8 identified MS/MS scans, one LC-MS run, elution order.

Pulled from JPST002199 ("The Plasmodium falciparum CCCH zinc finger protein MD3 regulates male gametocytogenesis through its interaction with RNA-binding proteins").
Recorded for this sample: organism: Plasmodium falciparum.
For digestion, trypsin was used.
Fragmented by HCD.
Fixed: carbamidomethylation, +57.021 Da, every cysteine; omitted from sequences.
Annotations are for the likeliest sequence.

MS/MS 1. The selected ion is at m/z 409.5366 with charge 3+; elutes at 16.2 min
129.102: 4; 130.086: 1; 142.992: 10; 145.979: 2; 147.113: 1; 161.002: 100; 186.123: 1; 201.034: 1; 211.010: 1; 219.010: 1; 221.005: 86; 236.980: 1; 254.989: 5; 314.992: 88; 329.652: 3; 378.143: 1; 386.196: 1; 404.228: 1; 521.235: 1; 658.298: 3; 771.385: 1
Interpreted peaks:
* 147.113 = y1
* 521.235 = y4
* 658.298 = y5
* 329.652 = y5++
* 771.385 = y6
* 386.196 = y6++
* 129.102 = y1-H2O
* 130.086 = y1-NH3
Peptide: NQNVIHENMK
Match confidence: 90%
Precursor neutral mass: 1225.588 Da; Order taken from the database: N1-V4, E7-M9

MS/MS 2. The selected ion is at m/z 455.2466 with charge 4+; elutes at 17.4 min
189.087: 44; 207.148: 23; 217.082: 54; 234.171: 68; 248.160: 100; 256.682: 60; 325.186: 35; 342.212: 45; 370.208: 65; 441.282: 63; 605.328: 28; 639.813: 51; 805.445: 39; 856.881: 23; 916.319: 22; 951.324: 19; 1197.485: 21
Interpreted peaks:
* 248.160 = y2
* 605.328 = y5
* 805.445 = y7
* 639.813 = y11++
* 342.212 = b3
* 441.282 = b4
* 325.186 = b3-NH3
* 370.208 = b7-NH3++
* 189.087 = int. SE-CO
* 217.082 = int. SE
Peptide: VKNVVSEEQSINKDTK
Match confidence: 90%
Precursor neutral mass: 1816.957 Da; Order taken from the database: V1-N3, S6-Q9, S10-I11, N12-D14, T15-K16

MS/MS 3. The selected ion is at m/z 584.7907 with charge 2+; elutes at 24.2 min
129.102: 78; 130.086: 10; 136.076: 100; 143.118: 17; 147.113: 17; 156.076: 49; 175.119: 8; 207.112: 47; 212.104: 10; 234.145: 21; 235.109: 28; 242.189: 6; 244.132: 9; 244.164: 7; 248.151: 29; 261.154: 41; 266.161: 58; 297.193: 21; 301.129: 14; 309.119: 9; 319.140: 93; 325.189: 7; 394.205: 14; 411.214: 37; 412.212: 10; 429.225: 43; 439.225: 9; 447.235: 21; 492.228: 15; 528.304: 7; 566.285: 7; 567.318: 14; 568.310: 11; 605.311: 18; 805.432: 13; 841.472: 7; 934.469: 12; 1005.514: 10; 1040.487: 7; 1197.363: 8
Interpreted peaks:
* 147.113 = y1
* 234.145 = y2
* 492.228 = y4
* 605.311 = y5
* 805.432 = y7
* 934.469 = y8
* 1005.514 = y9
* 235.109 = b2
* 129.102 = y1-H2O
* 130.086 = y1-NH3
* 207.112 = a2
* 136.076 = imm(Y)
Peptide: YAESLIEESK
Match confidence: 99%
Precursor neutral mass: 1167.567 Da; Order taken from the database: S4-L5

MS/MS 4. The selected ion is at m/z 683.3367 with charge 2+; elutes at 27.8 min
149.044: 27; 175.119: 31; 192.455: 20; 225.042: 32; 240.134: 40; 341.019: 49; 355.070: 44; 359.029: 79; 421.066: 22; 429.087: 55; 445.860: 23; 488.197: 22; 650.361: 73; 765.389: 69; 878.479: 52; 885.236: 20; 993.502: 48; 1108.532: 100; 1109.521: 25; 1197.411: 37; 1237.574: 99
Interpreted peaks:
* 175.119 = y1
* 650.361 = y5
* 765.389 = y6
* 878.479 = y7
* 993.502 = y8
* 1108.532 = y9
* 1237.574 = y10
* 488.197 = b4
* 240.134 = b2-H2O
Peptide: KEDDIDFTNLR
Match confidence: 99%
Precursor neutral mass: 1364.659 Da; Order taken from the database: F7-L10

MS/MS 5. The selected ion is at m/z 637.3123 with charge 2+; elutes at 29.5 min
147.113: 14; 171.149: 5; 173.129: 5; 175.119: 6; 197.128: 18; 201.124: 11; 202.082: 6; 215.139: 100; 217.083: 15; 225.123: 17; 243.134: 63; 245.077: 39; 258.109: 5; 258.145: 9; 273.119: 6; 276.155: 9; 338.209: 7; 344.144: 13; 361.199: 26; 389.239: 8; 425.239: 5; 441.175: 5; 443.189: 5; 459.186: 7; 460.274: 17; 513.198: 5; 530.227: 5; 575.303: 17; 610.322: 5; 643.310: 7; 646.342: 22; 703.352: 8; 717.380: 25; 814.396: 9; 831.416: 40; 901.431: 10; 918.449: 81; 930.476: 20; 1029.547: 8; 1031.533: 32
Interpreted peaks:
* 175.119 = y1
* 361.199 = y2
* 703.352 = y5
* 831.416 = y6
* 930.476 = y7
* 1029.547 = y8
* 245.077 = b2
* 344.144 = b3
* 814.396 = y6-NH3
* 217.083 = a2
Peptide: DEVVQNIDWR
Match confidence: 99%
Precursor neutral mass: 1272.610 Da; Order taken from the database: D1-E2, N6-D8

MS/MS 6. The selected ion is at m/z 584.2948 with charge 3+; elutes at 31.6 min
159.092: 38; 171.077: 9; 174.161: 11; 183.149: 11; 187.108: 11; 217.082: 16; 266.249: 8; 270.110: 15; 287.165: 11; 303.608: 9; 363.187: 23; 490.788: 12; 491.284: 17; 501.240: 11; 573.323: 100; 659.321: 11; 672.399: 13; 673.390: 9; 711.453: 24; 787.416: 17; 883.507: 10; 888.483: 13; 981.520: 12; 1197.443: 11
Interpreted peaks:
* 363.187 = y3
* 573.323 = y5
* 287.165 = y5++
* 672.399 = y6
* 787.416 = y7
* 501.240 = b4-H2O
* 659.321 = b6-H2O
* 217.082 = int. TD
* 159.092 = imm(W)
Peptide: ENKFTGWTDVPLSEK
Match confidence: 90%
Precursor neutral mass: 1749.863 Da; Order taken from the database: E1-T8, P11-L12, S13-K15

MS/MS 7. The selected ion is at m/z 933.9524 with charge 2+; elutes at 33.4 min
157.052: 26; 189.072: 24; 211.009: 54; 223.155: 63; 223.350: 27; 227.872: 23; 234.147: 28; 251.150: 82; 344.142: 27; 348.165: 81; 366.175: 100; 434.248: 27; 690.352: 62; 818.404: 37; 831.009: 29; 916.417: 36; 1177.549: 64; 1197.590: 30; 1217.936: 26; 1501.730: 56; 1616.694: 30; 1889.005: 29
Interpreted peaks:
* 234.147 = y2
* 818.404 = y7
* 1177.549 = y10
* 1501.730 = y13
* 251.150 = b2
* 366.175 = b3
* 690.352 = b6
* 916.417 = y8-NH3
* 348.165 = b3-H2O
* 223.155 = a2
Peptide: HLDPLNPFDNENNISK
Match confidence: 90%
Precursor neutral mass: 1865.890 Da; Order taken from the database: H1-L2, P4-N6, P7-D9, N10-I14, S15-K16

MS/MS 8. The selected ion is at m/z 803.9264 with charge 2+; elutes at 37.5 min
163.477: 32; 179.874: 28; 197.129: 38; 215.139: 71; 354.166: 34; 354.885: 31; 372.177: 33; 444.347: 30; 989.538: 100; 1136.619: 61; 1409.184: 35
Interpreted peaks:
* 989.538 = y8
* 1136.619 = y9
* 372.177 = b3
* 354.166 = b3-H2O
* 215.139 = a2
Peptide: EIEVFPQNNYLIK
Match confidence: 90%
Precursor neutral mass: 1605.838 Da; Order taken from the database: E1-E3, P6-K13